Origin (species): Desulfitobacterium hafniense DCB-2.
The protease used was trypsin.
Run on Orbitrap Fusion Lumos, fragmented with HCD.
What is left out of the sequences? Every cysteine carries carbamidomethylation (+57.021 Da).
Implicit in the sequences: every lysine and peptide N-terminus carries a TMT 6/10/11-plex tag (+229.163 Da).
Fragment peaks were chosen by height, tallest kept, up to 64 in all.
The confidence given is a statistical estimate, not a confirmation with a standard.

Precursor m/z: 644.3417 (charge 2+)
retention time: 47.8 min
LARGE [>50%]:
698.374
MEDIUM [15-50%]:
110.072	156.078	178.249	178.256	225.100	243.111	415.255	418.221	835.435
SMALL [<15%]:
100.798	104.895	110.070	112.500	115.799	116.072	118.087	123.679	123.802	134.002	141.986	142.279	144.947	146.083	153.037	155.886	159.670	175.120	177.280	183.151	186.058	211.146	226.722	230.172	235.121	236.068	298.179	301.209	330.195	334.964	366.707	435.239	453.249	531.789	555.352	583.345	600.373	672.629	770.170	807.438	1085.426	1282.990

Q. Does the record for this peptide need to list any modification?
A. No modifications to list.

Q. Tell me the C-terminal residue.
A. Histidine (H).

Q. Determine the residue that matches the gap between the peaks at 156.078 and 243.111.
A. The separation is 87.033, consistent with serine (S) at residue mass 87.032.

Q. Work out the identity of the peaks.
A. {"y1 +H": 156.08, "y2 +S": 243.11, "y4 +PL": 453.25, "b1 +A": 301.21, "b2 +N": 415.26, "b4 +PA": 583.35, "b5 +D": 698.37, "b6 +H": 835.44, "b6(2+)": 418.22, "y2-H2O": 225.10, "y4-H2O": 435.24, "a4": 555.35, "a6": 807.44, "int. PL-CO": 183.15, "int. PL": 211.15, "int. HP": 235.12, "int. PLS": 298.18, "imm. H": 110.07, "cleaved tag": 230.17}

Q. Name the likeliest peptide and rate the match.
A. ANPADHPLSH
Confidence: 99%

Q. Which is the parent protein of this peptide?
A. Ni/Fe-hydrogenase, b-type cytochrome subunit (Dhaf_2741, B8FWF5), residues 2 to 11.